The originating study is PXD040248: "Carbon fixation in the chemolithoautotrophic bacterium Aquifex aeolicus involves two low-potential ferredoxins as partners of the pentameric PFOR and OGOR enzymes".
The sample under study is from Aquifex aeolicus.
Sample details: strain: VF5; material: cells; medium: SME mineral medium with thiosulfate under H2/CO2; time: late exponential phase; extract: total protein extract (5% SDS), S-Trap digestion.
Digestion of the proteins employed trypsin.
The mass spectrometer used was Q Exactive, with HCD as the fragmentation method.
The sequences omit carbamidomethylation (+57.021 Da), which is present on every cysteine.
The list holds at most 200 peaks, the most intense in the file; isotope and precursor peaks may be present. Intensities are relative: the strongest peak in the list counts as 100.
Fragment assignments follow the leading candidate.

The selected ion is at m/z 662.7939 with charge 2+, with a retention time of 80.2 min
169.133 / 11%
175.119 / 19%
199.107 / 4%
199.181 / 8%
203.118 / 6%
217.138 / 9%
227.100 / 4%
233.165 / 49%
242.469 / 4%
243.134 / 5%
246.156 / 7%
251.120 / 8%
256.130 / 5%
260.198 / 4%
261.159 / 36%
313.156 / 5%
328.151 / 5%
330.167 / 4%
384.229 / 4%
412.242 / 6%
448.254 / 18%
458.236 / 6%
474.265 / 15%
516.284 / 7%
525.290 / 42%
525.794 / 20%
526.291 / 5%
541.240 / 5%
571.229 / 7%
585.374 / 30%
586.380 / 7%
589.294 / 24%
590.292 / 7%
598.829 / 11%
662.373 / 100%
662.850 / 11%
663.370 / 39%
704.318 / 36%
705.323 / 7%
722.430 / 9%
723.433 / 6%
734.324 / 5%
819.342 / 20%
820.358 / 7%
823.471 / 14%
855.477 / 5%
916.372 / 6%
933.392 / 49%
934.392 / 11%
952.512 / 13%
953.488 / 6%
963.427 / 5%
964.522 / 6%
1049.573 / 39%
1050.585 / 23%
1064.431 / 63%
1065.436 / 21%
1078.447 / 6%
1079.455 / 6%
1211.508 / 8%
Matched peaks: 175.119 y1, 233.165 a2, 246.156 y2, 261.159 b2, 474.265 y4, 589.294 y5, 704.318 y6, 705.323 y6 13C, 819.342 y7, 916.372 y8-NH3, 933.392 y8, 934.392 y8 13C, 1064.431 y9, 1065.436 y9 13C, 1211.508 y10
Interpretation: LFMNDN(deam)DEVAR
Certainty: high
Modified residues: deamidation on N6 | Bond coverage: 9 of 10 | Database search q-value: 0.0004 | From protein: Putative L-lysine 2,3-aminomutase aq_1632 (aq_1632, O67554) | Organism: Aquifex aeolicus | Observed mass: 1323.573 Da | Residues the ladder does not order: E8-V9